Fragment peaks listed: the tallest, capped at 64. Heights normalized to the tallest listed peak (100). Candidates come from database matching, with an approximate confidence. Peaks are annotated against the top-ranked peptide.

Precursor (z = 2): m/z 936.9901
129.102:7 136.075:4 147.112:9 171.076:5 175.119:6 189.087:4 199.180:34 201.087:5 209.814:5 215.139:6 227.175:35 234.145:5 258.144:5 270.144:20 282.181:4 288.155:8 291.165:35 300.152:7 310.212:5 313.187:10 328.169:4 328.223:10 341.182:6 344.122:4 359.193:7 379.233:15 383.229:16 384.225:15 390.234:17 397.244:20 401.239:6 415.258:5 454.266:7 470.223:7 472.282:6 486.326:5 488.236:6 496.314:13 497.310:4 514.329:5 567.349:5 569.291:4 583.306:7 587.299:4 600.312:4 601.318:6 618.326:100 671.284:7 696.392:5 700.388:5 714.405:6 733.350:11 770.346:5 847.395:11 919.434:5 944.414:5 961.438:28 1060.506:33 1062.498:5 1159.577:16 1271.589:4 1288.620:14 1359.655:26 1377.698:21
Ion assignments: {"y1": 147.11, "y2": 234.15, "y3": 291.17, "y4": 390.23, "y6": 618.33, "y7": 733.35, "y8": 847.40, "y9": 961.44, "y10": 1060.51, "y11": 1159.58, "y12": 1288.62, "y13": 1359.66, "b2": 227.18, "b3": 328.22, "b4": 415.26, "b7": 714.41, "y1-H2O": 129.10, "y6-H2O": 600.31, "y9-NH3": 944.41, "y12-NH3": 1271.59, "b3-H2O": 310.21, "b4-H2O": 397.24, "b5-H2O": 496.31, "b6-H2O": 567.35, "b7-H2O": 696.39, "a2": 199.18, "internal TS-H2O": 171.08, "internal TS": 189.09, "internal AE": 201.09, "internal IT": 215.14, "internal SVA": 258.14, "internal TSV-H2O": 270.14, "internal TSV": 288.16, "internal VAE": 300.15, "internal VVN": 313.19, "internal PMV": 328.17, "internal NND": 344.12, "internal TSVA": 359.19, "internal ITSV": 401.24}
Assignment: LITSVAEVVNNDPMVGSK
Probability correct: 99%
Competing matches: none close
Modifications: none
Calculated monoisotopic mass: 1871.9663 Da
Mass error: -0.3 ppm
Explained intensity: 76%
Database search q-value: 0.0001
Source protein: Glycogen phosphorylase, liver form (Pygl, Q9ET01)
Organism: Mus musculus

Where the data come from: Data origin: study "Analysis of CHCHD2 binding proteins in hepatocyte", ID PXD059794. The sample was taken from Mus musculus. The study seeks proteins that bind CHCHD2 in liver cells. Human CHCHD2 was overexpressed in primary mouse hepatocytes by adenovirus, and lysates were immunoprecipitated with an anti-CHCHD2 antibody or with rabbit IgG as a control. Bound proteins were identified by proteomics. Protein digestion was performed with trypsin. MS instrument: Q Exactive HF.